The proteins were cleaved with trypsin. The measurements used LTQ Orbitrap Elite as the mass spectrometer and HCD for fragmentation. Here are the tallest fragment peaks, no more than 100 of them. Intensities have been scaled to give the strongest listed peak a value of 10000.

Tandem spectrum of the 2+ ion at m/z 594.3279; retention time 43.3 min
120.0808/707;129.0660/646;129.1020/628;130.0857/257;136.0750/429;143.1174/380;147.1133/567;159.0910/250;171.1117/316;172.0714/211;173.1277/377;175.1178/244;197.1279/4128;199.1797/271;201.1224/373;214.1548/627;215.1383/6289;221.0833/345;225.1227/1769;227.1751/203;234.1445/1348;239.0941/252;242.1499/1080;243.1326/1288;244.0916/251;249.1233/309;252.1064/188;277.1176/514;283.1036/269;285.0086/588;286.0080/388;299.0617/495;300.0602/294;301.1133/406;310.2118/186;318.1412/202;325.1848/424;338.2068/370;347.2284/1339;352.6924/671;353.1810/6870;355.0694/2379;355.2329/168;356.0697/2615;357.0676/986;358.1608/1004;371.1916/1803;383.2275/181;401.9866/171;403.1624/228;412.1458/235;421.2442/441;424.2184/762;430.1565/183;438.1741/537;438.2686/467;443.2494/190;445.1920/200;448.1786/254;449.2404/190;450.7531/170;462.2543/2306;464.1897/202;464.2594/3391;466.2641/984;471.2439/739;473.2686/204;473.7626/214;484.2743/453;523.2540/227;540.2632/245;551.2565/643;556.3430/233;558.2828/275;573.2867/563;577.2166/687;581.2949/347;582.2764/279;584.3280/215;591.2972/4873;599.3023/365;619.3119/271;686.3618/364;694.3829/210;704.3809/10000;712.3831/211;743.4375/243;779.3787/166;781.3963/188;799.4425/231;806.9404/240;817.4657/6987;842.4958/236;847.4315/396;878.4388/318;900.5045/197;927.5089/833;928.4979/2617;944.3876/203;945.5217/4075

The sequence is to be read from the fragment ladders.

Precursor m/z 594.3279 at 2+ works out to 1186.641 Da neutral mass.

The y series is read from the C-terminus and starts from water plus a proton (19.018):
y1 147.1133: +128.0955 = K
y2 234.1445: +87.0312 = S
y3 347.2284: +113.0839 = L/I
y4 462.2543: +115.0259 = D
y5 591.2972: +129.0429 = E
y6 704.3809: +113.0837 = L/I
y7 817.4657: +113.0848 = L/I
y8 945.5217: +128.0560 = Q
From the last y ion to the whole peptide (MH+): 242.13 = a gap consistent with E + L/I, or K + N

Take a proton (1.007) as the start and read the b series from the N-terminus:
b2 243.1326: +242.1253 = a gap consistent with E + L/I, or K + N
b3 371.1916: +128.0590 = Q
b4 484.2743: +113.0827 = L/I

That gives (242.1253 Da)QLLEDLSK; these steps do not settle the rest. Leu and Ile weigh the same, so both are written L.

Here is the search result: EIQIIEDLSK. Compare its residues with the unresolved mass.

Gap 242.1253 -> EI (242.127)
Its calculated mass is 1186.645 Da, and the precursor gives 1186.641.

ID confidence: near certain, 99%
Explained peaks: y1-H2O 129.1020, y1-NH3 130.0857, y1 147.1133, internal LS-CO 173.1277, internal II-CO 199.1797, internal LS 201.1224, internal IQ-CO 214.1548, a2 215.1383, b2-H2O 225.1227, internal II 227.1751, y2 234.1445, internal IQ 242.1499, b2 243.1326, y3 347.2284, y6^2+ 352.6924, b3-H2O 353.1810, internal IQI 355.2329, internal IED 358.1608, b3 371.1916, internal EDLS 445.1920, y4 462.2543, y8-H2O^2+ 464.2594, b4-H2O 466.2641, internal IIED 471.2439, y8^2+ 473.2686, b4 484.2743, y5-H2O 573.2867, y5 591.2972, y6 704.3809, y7 817.4657, y8-H2O 927.5089, y8-NH3 928.4979, y8 945.5217